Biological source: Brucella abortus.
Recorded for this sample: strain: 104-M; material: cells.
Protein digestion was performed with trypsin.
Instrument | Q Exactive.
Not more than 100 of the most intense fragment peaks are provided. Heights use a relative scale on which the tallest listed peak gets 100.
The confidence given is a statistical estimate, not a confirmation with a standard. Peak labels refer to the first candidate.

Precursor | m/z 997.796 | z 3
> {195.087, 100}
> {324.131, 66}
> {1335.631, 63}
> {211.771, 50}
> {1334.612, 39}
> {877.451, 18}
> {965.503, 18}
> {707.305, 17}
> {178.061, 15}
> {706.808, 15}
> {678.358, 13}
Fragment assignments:
678.36 → y6
877.45 → y8 +AQ
1335.63 → y12
1334.61 → y23(2+)
195.09 → b2 +GH
324.13 → b3 +E
706.81 → b12(2+)
707.31 → b12(2+) isotope
Candidate: GHEPTLDHQHEMLMANC[Carbamidomethyl]LAQSEALMK
Conf.: 60%